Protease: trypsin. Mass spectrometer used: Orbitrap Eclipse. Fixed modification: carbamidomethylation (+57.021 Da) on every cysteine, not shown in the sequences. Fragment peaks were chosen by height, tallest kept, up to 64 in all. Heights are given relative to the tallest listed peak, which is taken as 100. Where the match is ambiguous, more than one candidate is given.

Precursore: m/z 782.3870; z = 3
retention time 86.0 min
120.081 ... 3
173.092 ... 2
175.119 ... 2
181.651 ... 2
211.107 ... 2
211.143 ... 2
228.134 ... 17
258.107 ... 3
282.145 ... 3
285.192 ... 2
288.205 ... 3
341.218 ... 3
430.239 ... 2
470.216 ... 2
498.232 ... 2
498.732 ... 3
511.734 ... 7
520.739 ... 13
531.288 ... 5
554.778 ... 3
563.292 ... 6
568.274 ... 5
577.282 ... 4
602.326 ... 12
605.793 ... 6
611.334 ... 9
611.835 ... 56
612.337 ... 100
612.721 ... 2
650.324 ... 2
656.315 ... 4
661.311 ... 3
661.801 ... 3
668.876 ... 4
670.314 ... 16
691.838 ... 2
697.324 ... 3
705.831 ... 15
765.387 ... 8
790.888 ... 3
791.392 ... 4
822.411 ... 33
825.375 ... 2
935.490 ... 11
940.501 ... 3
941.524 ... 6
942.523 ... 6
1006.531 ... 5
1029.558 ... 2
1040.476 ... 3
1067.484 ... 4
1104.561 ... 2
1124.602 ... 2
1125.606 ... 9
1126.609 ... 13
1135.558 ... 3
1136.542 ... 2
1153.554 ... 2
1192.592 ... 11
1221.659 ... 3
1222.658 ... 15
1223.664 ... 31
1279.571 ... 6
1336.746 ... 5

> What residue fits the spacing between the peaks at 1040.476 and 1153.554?
The gap equals 113.078 and corresponds to leucine or isoleucine (L/I), which has a residue mass of 113.084.

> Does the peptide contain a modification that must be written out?
No reportable modification.

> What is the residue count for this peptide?
Its length is 22 residues.

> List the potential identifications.
AGFQFHHNTIGEALGYATTRPG (99%)

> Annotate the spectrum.
imm(F) = 120.081; y(2) = 173.092; internal GEA = 258.107; y(4) = 430.239; b(8)++ = 470.216; b(9)-H2O++ = 511.734; b(9)++ = 520.739; y(5) = 531.288; b(10)-H2O++ = 568.274; b(10)++ = 577.282; y(6) = 602.326; b(11)++ = 605.793; b(12)-H2O++ = 661.311; b(12)-NH3++ = 661.801; b(12)++ = 670.314; b(13)-NH3++ = 697.324; b(13)++ = 705.831; y(7) = 765.387; b(15)++ = 790.888; b(15)++ 13C = 791.392; y(8) = 822.411; b(7) = 825.375; y(9) = 935.490; y(10) = 1006.531; b(9) = 1040.476; b(10)-NH3 = 1136.542; b(10) = 1153.554; y(12) = 1192.592

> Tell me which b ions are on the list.
b7, b8, b9, b10, b11, b12, b13 and b15.

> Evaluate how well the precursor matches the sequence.
A theoretical m/z of 782.3856 puts the error at +1.8 ppm.

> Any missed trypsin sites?
No missed cleavages.

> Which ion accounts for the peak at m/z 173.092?
Identity of m/z 173.092: y(2) - the last 2 residues (PG), charge 1+.